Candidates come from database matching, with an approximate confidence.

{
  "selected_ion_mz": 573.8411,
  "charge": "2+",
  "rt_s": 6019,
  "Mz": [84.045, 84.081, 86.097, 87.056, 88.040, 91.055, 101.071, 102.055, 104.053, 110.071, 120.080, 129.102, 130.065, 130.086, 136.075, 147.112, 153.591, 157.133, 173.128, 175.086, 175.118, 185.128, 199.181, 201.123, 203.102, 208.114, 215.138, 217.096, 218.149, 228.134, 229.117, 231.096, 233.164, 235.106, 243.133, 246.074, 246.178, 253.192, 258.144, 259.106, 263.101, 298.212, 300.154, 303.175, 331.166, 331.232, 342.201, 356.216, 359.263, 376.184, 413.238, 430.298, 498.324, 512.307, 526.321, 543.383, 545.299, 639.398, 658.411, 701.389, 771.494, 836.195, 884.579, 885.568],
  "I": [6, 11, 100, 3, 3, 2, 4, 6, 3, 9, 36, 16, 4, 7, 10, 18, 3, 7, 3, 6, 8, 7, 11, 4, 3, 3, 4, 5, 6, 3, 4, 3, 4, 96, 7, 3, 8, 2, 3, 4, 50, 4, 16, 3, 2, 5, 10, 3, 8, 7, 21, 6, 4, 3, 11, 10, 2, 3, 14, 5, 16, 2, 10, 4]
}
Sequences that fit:
1. DFLLDLALVK, firm
Mods: none
Calculated mass: 1145.6696 Da
Error: -1.7 ppm
Explained intensity: 74%
Protein: Trypsin-like serine peptidase, S1C (NITMOv2_0373, A0A0K2G7G1)
Residues: 100-109
Protein's organism: Nitrospira moscoviensis
Precursor neutral mass: 1145.668 Da
Annotation:
mz,ion
86.10,imm. L/I
235.11,a(2)
263.10,b(2)
120.08,imm. F
413.24,int LDLA
147.11,y(1)
129.10,y(1)-H2O
771.49,y(7)
300.15,int DLA
658.41,y(6)
84.08,imm. K-NH3
342.20,int LLD
884.58,y(8)
543.38,y(5)
246.18,y(2)
359.26,y(3)
185.13,int LA
157.13,int LA-CO
376.18,b(3)
130.09,y(1)-NH3
430.30,y(4)
298.21,int LAL
229.12,int LD
201.12,int LD-CO
88.04,a(1)

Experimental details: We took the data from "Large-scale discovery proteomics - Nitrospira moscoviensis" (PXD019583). Source organism: Nitrospira moscoviensis. Enzymatic digestion was performed using trypsin. Measurements were performed with Q Exactive as the instrument.